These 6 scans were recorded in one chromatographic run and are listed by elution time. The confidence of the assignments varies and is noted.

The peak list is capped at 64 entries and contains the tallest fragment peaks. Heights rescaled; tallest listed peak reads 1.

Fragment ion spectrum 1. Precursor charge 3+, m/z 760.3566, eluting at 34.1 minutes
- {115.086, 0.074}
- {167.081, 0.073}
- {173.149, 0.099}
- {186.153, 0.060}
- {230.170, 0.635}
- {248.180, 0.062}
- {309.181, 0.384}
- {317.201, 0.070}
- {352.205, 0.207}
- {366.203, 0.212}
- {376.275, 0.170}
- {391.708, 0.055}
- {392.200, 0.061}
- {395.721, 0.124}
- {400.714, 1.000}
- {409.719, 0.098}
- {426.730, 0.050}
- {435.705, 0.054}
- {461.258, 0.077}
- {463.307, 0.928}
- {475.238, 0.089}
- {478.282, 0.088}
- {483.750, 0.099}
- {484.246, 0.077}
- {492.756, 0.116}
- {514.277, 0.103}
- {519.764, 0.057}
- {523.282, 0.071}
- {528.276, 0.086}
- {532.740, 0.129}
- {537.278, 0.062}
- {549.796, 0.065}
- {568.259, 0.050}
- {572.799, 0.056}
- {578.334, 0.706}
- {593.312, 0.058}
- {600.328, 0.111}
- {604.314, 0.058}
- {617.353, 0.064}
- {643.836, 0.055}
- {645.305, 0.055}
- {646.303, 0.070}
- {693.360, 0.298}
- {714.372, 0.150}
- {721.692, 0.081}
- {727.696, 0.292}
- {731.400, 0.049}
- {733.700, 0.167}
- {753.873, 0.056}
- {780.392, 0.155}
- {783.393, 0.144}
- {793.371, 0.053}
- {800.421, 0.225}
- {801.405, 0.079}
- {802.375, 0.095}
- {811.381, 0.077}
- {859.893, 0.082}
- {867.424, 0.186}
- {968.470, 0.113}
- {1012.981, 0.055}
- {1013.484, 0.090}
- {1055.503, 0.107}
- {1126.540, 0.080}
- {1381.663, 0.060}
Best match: [TMT6plex]-SSGRNSPSAAS[Phospho]TSSN[Deamidated]DSK[TMT6plex]
Match probability: 0.90
Could also be: nothing close
Backbone bonds with an ion: 14 of 17
From protein: Arginine-glutamic acid dipeptide repeats protein (RERE, Q9P2R6)
Position in protein: 608-625
Matched peaks:
y1: 376.275
y2: 463.307
y3: 578.334
y4: 693.360
y5: 780.392
y6: 867.424
y7: 968.470
b1: 317.201
b3: 461.258
b4: 617.353
b4++: 309.181
b5: 731.400
b5++: 366.203
b6++: 409.719
b9++: 537.278
b10++: 572.799
b4-NH3: 600.328
b5-NH3: 714.372
b6-H2O: 800.421
b6-NH3: 801.405
b6-H2O++: 400.714
b8-H2O++: 492.756
b9-H2O++: 528.276
b15-H3PO4++: 802.375
b16-H3PO4++: 859.893
parent-H3PO4+++: 727.696
cleaved tag: 230.170

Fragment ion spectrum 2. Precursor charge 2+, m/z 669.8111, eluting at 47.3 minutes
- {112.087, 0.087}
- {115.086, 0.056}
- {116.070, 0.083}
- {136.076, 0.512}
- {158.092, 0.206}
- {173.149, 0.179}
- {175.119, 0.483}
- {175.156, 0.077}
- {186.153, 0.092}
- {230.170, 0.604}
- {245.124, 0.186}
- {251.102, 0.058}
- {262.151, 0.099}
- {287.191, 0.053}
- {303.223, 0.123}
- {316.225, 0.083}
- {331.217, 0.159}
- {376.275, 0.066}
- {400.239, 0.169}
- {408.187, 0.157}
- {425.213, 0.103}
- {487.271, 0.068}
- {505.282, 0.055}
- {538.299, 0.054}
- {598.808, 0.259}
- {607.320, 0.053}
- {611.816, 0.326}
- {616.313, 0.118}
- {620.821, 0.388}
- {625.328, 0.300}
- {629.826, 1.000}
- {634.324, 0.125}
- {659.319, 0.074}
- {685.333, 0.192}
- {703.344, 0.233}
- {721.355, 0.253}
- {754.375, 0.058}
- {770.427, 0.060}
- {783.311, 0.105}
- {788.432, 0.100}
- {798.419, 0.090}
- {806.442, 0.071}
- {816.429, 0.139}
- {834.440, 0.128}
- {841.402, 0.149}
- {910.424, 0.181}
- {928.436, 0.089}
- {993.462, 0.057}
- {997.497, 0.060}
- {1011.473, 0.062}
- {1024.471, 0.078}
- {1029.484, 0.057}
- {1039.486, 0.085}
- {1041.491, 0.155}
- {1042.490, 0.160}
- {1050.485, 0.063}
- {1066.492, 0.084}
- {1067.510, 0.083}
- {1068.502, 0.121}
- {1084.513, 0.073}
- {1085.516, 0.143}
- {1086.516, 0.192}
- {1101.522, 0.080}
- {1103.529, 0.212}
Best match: [TMT6plex]-TS[Phospho]SESIYSR
Match probability: 0.90
Could also be: nothing close
Backbone bonds with an ion: 8 of 8
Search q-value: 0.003
From protein: Actin-binding LIM protein 1 (ABLIM1, O14639)
Position in protein: 351-359
Matched peaks:
y1: 175.119
y2: 262.151
y3: 425.213
y4: 538.299
y5: 625.328
y6: 754.375
y7: 841.402
b1: 331.217
y1-NH3: 158.092
y2-NH3: 245.124
y3-NH3: 408.187
y5-H2O: 607.320
y8-H3PO4: 910.424
b2-H3PO4: 400.239
b3-H3PO4: 487.271
b4-H3PO4: 616.313
b5-H3PO4: 703.344
b5-H2O: 783.311
b6-H3PO4: 816.429
a1: 303.223
parent-H3PO4++: 620.821
int. YS: 251.102
imm. R-NH3: 112.087
imm. Y: 136.076
cleaved tag: 230.170

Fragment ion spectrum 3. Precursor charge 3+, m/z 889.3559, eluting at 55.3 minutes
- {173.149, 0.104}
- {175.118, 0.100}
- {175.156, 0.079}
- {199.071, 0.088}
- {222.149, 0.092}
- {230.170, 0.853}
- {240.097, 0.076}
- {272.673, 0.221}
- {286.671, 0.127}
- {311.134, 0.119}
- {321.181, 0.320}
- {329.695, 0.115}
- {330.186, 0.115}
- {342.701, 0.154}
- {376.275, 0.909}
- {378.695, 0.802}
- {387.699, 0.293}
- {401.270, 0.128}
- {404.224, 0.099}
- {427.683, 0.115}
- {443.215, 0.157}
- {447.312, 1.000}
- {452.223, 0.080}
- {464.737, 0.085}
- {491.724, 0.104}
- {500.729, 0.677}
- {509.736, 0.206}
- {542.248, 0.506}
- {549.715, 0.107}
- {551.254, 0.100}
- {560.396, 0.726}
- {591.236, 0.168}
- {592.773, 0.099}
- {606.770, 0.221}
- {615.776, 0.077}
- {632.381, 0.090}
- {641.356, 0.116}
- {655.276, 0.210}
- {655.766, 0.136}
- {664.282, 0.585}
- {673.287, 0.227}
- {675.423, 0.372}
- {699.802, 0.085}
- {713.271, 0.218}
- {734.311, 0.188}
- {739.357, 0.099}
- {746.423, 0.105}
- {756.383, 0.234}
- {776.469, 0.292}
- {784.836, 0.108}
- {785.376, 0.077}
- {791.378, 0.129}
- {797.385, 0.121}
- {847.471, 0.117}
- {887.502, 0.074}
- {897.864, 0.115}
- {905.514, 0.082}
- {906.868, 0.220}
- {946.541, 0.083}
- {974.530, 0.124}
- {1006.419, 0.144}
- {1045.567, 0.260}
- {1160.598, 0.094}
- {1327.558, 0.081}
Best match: none found

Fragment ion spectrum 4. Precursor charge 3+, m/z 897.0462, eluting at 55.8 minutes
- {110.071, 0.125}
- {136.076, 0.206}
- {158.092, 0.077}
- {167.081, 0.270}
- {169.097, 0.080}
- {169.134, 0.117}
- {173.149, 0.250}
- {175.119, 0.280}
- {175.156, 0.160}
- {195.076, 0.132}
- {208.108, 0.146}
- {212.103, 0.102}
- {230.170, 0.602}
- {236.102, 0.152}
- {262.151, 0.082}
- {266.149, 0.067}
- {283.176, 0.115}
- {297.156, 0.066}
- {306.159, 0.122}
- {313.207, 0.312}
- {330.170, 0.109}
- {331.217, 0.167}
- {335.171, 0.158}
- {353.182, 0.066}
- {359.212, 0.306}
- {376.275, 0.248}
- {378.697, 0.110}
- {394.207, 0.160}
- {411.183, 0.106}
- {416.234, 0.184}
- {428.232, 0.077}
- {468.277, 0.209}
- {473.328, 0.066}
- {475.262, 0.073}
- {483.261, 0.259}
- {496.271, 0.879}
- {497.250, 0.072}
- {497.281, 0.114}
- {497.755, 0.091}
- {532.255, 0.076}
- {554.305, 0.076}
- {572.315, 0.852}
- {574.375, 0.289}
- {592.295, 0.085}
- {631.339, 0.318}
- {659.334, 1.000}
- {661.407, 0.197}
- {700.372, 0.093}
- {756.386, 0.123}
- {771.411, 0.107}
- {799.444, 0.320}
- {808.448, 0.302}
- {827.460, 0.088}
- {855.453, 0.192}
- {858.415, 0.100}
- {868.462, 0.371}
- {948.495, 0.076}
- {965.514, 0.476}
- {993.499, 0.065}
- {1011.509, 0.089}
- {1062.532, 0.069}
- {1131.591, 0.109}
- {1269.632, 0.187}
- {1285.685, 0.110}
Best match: [TMT6plex]-EHYPVSS[Phospho]PSS[Phospho]PS[Phospho]PPAQPGGVSR
Match probability: 0.55
Could also be: [TMT6plex]-EHYPVSS[Phospho]PS[Phospho]SPS[Phospho]PPAQPGGVSR 0.15; [TMT6plex]-EHYPVSSPS[Phospho]S[Phospho]PS[Phospho]PPAQPGGVSR 0.10; [TMT6plex]-EHYPVS[Phospho]SPSS[Phospho]PS[Phospho]PPAQPGGVSR 0.10
From protein: Ankyrin repeat domain-containing protein 17 (ANKRD17, O75179)
Position in protein: 2036-2057
Matched peaks, taking the likeliest candidate:
y1: 175.119
y2: 262.151
y5: 475.262
y6: 572.315
y7: 700.372
y8: 771.411
y9: 868.462
y10: 965.514
y10++: 483.261
b1: 359.212
b2: 496.271
b3: 659.334
b3++: 330.170
b4: 756.386
b4++: 378.697
b5: 855.453
b5++: 428.232
y1-NH3: 158.092
y6-H2O: 554.305
y10-NH3: 948.495
y12-H3PO4: 1131.591
b7-H3PO4: 1011.509
a1: 331.217
a2: 468.277
a3: 631.339
a5: 827.460
int. PA: 169.097
int. PGG: 212.103
int. PPA: 266.149
int. PAQ: 297.156
int. PPAQ: 394.207
int. HYPV: 497.250
imm. H: 110.071
imm. Y: 136.076
cleaved tag: 230.170

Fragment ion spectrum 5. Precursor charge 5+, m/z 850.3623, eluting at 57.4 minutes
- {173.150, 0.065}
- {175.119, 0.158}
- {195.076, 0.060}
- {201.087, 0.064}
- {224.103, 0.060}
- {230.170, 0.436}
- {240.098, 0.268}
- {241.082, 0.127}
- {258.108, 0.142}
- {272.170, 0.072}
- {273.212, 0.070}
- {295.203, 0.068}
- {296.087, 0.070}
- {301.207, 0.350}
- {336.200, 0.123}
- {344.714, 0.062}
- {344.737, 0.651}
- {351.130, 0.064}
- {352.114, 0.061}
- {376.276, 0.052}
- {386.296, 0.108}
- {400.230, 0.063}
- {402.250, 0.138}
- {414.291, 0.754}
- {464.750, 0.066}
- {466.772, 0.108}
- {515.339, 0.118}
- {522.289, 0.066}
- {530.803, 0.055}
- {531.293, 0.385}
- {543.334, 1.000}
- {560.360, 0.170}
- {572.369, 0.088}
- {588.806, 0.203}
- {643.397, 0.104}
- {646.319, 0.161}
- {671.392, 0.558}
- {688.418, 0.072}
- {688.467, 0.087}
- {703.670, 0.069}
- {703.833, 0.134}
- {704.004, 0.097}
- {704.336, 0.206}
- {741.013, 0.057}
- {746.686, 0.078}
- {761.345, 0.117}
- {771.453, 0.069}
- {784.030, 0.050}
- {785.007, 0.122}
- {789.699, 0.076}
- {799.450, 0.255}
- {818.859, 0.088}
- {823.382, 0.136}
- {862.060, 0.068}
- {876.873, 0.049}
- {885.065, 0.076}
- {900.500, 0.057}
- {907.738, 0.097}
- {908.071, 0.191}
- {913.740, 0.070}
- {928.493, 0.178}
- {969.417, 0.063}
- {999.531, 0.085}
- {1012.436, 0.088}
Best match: [TMT6plex]-ALEQQEAES[Phospho]DS[Phospho]SDTEEK[TMT6plex]DDDDDDEEDVGK[TMT6plex]R with an M+1 precursor
Match probability: 0.25
Could also be: [TMT6plex]-ALEQQEAES[Phospho]DSS[Phospho]DTEEK[TMT6plex]DDDDDDEEDVGK[TMT6plex]R with an M+1 precursor 0.25; [TMT6plex]-ALEQQEAESDS[Phospho]S[Phospho]DTEEK[TMT6plex]DDDDDDEEDVGK[TMT6plex]R with an M+1 precursor 0.15; [TMT6plex]-ALEQQEAES[Phospho]DSSDT[Phospho]EEK[TMT6plex]DDDDDDEEDVGK[TMT6plex]R with an M+1 precursor 0.10
Matched peaks, taking the likeliest candidate:
y1: 175.119
y3++: 295.203
y4: 688.467
y4++: 344.737
y5++: 402.250
y6++: 466.772
y7++: 531.293
y8++: 588.806
y9++: 646.319
y10++: 703.833
y11++: 761.345
y12++: 818.859
y14+++: 703.670
y15+++: 746.686
y16+++: 789.699
y17+++: 823.382
b1: 301.207
b2: 414.291
b3: 543.334
b4: 671.392
b5: 799.450
b6: 928.493
b7: 999.531
y3-NH3: 572.369
y7-H2O++: 522.289
a1: 273.212
a2: 386.296
a3: 515.339
a4: 643.397
a5: 771.453
a6: 900.500
int. EA: 201.087
int. EQ-H2O: 240.098
int. EQ: 258.108
cleaved tag: 230.170
y14+++ isotope: 704.004
y14+++ 2nd isotope: 704.336

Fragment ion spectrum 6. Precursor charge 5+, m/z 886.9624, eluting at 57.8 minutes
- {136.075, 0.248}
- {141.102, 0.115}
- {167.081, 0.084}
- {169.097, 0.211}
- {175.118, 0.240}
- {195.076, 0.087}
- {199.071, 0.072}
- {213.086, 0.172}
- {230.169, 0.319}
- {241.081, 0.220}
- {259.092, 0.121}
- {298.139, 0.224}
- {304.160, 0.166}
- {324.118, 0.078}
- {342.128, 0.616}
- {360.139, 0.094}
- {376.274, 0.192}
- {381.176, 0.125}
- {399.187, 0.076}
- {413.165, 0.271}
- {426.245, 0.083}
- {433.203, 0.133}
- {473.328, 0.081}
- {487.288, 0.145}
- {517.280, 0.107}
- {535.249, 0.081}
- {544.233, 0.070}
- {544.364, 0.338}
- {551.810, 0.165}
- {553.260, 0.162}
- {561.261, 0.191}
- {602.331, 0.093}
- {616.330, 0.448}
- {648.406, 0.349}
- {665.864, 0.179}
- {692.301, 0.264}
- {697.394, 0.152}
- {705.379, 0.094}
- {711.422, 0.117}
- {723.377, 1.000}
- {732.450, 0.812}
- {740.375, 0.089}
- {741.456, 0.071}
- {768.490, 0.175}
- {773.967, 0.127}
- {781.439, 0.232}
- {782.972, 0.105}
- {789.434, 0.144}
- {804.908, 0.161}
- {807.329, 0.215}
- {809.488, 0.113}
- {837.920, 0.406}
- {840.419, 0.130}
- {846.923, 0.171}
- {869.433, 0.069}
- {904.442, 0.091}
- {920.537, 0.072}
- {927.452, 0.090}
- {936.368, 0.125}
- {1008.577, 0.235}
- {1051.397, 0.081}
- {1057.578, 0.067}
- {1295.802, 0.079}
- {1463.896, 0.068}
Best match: [TMT6plex]-EK[TMT6plex]QEEEVDYES[Phospho]EEEEEREGEENDDEDMQEER with an M+1 precursor
Match probability: 0.80
Could also be: [TMT6plex]-EK[TMT6plex]QEEEVDY[Phospho]ESEEEEEREGEENDDEDMQEER with an M+1 precursor 0.15; [TMT6plex]-EK[TMT6plex]QEEEVDYES[Phospho]EEEEEREGEEN[Deamidated]DDEDMQEER 0.05
From protein: DNA-directed RNA polymerase I subunit RPA1 (POLR1A, O95602)
Position in protein: 1419-1449
Matched peaks, taking the likeliest candidate:
y1: 175.118
y2: 304.160
y3: 433.203
y4: 561.261
y5: 692.301
y6: 807.329
y7: 936.368
y8: 1051.397
b4++: 487.288
b5++: 551.810
b6++: 616.330
b7++: 665.864
b8++: 723.377
b9++: 804.908
b10++: 869.433
y4-NH3: 544.233
imm. Y: 136.075
cleaved tag: 230.169

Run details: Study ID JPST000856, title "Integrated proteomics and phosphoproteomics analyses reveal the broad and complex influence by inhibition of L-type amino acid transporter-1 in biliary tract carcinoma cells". Material from Homo sapiens was analysed. Cells treated with JPH203 for 1 day; proteins digested, TMT-labelled, phosphopeptides enriched by immobilized metal affinity chromatography (IMAC) or whole proteome analysed; fractionated; LC-MS/MS on Q Exactive with MS2-based TMT quantitation. The sample: strain: KKU-055; material: biliary tract cancer cells; extract: IMAC phosphopeptide enrichment. enzyme=trypsin. Which instrument? Q Exactive.